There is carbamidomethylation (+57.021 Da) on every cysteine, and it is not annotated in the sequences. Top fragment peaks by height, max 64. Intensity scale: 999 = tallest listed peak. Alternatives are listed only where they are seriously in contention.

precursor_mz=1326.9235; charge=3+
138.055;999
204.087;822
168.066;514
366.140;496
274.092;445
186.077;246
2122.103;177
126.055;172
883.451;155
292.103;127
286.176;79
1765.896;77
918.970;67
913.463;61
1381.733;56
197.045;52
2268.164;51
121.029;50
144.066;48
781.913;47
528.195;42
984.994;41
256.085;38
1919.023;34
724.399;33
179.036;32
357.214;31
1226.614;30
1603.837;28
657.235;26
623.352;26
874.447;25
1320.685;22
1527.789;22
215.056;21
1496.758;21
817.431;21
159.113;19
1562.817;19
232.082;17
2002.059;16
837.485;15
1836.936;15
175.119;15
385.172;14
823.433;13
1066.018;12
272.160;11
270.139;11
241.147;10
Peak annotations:
- 175.119: y1+
- 623.352: y5+
- 724.399: y6+
- 837.485: y7+
- 1562.817: y15+
- 781.913: y15++
- 817.431: y16++
- 286.176: b3+
- 357.214: b4+
- 159.113: a2+
- 138.055: ox HexNAc fragment
- 144.066: ox HexNAc fragment
- 168.066: ox HexNAc-2H2O
- 186.077: ox HexNAc-H2O
- 204.087: ox HexNAc
- 274.092: ox NeuAc-H2O
- 292.103: ox NeuAc
- 366.140: ox HexHexNAc
- 528.195: ox Hex2HexNAc
- 657.235: ox HexHexNAcNeuAc
- 1919.023: Y0+
- 2122.103: Y1+
- 2268.164: Y1+Fuc+
- 385.172: PATD internal
Possible sequences:
1) SVVAPATDGGLN[Glycan:HexNAc4Hex5Fuc1NeuAc1]LTSTFLR: 90%
Theoretical neutral mass: 3977.7509 Da
Explained intensity: 80%
Protein match: Prostaglandin-H2 D-isomerase (PTGDS, P41222)
Protein's organism: Homo sapiens
Precursor neutral mass: 3977.749 Da
Stretches of unproven order: S1-V3, P5-N12, S15-L18

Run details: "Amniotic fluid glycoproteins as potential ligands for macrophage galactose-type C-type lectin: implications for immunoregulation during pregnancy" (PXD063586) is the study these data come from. The sample material stems from Homo sapiens. Experimental condition: material: amniotic fluid. Digested with trypsin. The instrument in this experiment was Orbitrap Exploris 480.